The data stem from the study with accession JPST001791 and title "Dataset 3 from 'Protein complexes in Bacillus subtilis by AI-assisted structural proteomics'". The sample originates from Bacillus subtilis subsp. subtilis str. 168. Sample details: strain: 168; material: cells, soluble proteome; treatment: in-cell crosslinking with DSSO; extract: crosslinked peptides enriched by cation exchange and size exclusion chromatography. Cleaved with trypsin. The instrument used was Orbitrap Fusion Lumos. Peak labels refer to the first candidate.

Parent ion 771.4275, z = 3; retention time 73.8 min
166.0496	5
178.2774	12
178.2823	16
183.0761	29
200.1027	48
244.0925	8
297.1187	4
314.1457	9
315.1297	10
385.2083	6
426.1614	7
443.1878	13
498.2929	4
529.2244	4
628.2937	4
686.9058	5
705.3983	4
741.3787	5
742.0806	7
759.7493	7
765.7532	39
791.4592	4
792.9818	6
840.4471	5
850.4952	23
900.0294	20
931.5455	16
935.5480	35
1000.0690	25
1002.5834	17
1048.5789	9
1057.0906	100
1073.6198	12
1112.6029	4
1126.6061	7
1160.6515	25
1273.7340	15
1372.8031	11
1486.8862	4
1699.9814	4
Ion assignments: 183.0761 b2-NH3, 200.1027 b2, 244.0925 int. NE, 297.1187 b3-NH3, 314.1457 b3, 315.1297 int. NEA, 385.2083 int. AVDV, 426.1614 b4-NH3, 443.1878 b4, 686.9058 y13++, 765.7532 precursor-NH3+++, 792.9818 y15++, 850.4952 y16++, 900.0294 y17++, 931.5455 y8, 935.5480 y18++, 1000.0690 y19++, 1002.5834 y9, 1048.5789 y20-NH3++, 1057.0906 y20++, 1073.6198 y10, 1112.6029 y21-NH3++, 1160.6515 y11, 1273.7340 y12, 1372.8031 y13, 1699.9814 y16
Assignment: AQNEAVDVIVISAASELDVIKK, probability 99%
PTMs: none; Cleavages seen: 12 of 21; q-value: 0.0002; Observed mass: 2311.261 Da; Order not shown by the fragments: A1-Q2, V8-I9, S15-K22